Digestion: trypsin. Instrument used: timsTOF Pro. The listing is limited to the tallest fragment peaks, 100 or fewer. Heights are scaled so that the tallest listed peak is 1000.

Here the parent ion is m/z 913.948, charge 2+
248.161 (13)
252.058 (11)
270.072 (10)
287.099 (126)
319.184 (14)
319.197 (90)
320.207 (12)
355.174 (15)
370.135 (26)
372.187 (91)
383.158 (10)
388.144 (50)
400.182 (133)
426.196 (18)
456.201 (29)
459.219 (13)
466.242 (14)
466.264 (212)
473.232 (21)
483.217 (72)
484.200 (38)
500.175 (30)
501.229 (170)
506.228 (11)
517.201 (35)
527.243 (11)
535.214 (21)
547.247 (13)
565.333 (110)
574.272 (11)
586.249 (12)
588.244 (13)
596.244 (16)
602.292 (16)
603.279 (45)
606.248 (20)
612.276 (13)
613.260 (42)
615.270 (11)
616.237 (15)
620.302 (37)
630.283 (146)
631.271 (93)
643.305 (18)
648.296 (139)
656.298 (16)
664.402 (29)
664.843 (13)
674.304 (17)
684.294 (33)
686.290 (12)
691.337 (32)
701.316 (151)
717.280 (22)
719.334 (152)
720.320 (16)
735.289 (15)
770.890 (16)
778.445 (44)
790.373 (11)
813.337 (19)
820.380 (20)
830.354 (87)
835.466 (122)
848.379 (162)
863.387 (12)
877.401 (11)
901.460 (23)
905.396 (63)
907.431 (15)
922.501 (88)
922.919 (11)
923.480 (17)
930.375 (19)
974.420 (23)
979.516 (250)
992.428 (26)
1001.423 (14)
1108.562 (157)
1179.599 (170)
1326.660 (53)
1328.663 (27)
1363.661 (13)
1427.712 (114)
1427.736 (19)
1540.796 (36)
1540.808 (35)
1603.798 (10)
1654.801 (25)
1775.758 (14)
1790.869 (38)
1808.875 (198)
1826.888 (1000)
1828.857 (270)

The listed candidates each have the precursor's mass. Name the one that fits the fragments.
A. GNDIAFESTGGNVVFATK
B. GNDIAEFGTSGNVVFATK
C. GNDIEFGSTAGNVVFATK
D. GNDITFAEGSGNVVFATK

GNDITFAEGSGNVVFATK, labeled D. In terms of matched b and y ions, the counts are 13 for A, 15 for B, 13 for C and 22 for D.

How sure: 99%
Peak annotations: 248.161 is y2; 270.072 is b3-NH3; 287.099 is b3; 319.197 is y3; 372.187 is a4; 383.158 is b4-NH3; 400.182 is b4; 466.264 is y4; 473.232 is a5; 483.217 is b5-H2O; 484.200 is b5-NH3; 501.229 is b5; 565.333 is y5; 620.302 is a6; 630.283 is b6-H2O; 631.271 is b6-NH3; 648.296 is b6; 664.402 is y6; 691.337 is a7; 701.316 is b7-H2O; 719.334 is b7; 778.445 is y7; 820.380 is a8; 835.466 is y8; 848.379 is b8; 877.401 is a9; 905.396 is b9; 922.501 is y9; 974.420 is b10-H2O; 979.516 is y10; 992.428 is b10; 1108.562 is y11; 1179.599 is y12; 1326.660 is y13; 1427.712 is y14; 1540.796 is y15; 1826.888 is precursor